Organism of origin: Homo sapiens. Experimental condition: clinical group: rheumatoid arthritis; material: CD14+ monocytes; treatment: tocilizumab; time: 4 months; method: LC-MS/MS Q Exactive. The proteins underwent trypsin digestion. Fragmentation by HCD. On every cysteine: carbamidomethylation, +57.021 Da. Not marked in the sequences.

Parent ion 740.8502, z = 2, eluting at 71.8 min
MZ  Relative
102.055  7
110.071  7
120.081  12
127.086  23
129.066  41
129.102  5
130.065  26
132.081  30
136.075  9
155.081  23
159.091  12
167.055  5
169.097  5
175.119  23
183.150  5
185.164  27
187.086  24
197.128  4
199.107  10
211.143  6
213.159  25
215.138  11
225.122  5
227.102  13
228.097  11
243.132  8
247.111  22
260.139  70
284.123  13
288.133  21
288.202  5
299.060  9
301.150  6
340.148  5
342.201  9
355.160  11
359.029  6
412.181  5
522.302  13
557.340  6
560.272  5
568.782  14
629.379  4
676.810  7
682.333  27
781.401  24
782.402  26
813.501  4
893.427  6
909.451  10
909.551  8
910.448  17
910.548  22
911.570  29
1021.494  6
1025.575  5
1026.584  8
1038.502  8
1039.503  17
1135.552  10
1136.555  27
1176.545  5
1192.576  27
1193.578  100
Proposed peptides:
- TWGPEQ(deam)VCSFLR, 0.55
- TWGPEQVCSFLR via the M+1 peak, 0.40
The 1 Da shift has two readings: isotope or deamidation.
Protein: Deoxynucleoside triphosphate triphosphohydrolase SAMHD1 (SAMHD1, Q9Y3Z3); Residues: 44-55; Taxon: Homo sapiens; Measured neutral mass: 1479.686 Da
Fragment assignments (best match):
102.055  imm. E
120.081  imm. F
127.086  int(GP-CO)
155.081  int(GP)
159.091  imm. W
175.119  y1
199.107  int(PE-CO)
227.102  int(PE)
260.139  a2
284.123  int(GPE)
288.133  b2
288.202  y2
522.302  y4
682.333  y5
781.401  y6
893.427  y7-NH3
910.448  y7
1176.545  y10-NH3